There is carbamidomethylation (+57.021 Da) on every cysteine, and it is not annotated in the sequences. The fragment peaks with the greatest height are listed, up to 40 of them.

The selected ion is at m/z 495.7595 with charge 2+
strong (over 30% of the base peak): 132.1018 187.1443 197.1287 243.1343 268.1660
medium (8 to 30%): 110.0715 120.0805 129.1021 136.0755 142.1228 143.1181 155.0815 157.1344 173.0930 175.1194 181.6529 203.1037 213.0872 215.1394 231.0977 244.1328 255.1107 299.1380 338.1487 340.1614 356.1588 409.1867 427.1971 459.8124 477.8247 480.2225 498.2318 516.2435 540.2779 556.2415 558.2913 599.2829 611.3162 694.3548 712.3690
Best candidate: ITAAGGSATEL
Conf.: 90%
PTMs: none | Chemical formula: C41H71N11O17 | Calculated monoisotopic mass: 989.5029 Da | Precursor mass error: +1.5 ppm | Share of listed intensity explained: 58% | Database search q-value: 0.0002 | Organism: Mycobacterium tuberculosis
Fragment matches:
132.1018 → y1+
155.0815 → internal TA-H2O
173.0930 → internal TA
187.1443 → a2+
197.1287 → b2-H2O+
203.1037 → internal TE-CO
213.0872 → internal TE-H2O
215.1394 → b2+
231.0977 → internal TE
243.1343 → y2-H2O+
268.1660 → b3-H2O+
540.2779 → b7-H2O+
558.2913 → b7+
611.3162 → b8-H2O+
712.3690 → b9-H2O+

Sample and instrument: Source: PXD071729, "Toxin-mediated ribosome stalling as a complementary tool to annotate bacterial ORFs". The sample was prepared from Mycobacterium tuberculosis H37Rv. Cleavage enzyme: trypsin. MS/MS acquired on Orbitrap Eclipse.